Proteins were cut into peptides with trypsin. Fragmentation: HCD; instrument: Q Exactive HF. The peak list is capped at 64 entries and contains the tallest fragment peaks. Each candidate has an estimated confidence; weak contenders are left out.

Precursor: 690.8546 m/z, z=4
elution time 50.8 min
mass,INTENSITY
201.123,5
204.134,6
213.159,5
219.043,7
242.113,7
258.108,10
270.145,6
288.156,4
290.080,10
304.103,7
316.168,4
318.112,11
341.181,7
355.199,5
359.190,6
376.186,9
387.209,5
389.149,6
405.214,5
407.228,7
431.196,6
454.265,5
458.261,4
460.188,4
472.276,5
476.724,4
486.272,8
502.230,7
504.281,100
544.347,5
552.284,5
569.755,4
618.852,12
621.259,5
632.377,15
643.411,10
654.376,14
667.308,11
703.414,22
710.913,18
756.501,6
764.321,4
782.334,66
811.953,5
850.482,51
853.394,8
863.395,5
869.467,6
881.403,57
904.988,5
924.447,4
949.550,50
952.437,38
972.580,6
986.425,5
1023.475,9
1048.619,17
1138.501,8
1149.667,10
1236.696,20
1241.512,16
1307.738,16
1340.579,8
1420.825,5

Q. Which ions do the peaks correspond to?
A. 504.28 -> y4 | 782.33 -> b6 | 881.40 -> b7 | 850.48 -> y7 | 949.55 -> y8 | 952.44 -> b8 | 703.41 -> y6 | 1236.70 -> y11 | 710.91 -> y13 2+ | 1048.62 -> y9 | 1241.51 -> b11 | 1307.74 -> y12 | 632.38 -> y5 | 654.38 -> y12 2+ | 618.85 -> y11 2+ | 318.11 -> int. DCV | 667.31 -> b5 | 258.11 -> int. AAD | 1149.67 -> y10 | 290.08 -> int. ADC | 1023.48 -> b9 | 486.27 -> y4-H2O | 1138.50 -> b10 | 1340.58 -> b12 | 219.04 -> int. DC | 407.23 -> y3 | 869.47 -> y16 2+ | 389.15 -> int. ADCV | 359.19 -> int. ASTV | 270.15 -> int. STV-H2O | 431.20 -> int. DCVL | 201.12 -> int. TV | 213.16 -> int. VL | 405.21 -> b3 | 863.40 -> b7-H2O | 387.21 -> int. CVLA | 621.26 -> b11 2+ | 1420.83 -> y13 | 904.99 -> y17 2+ | 811.95 -> y15 2+ | 552.28 -> b4 | 316.17 -> int. CVL | 764.32 -> b6-H2O | 476.72 -> b8 2+ | 569.76 -> b10 2+ | 924.45 -> a8 | 288.16 -> int. STV

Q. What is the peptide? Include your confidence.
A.
1. KFEFDDVAADCVLASTVVFAKPPYK	high, 99%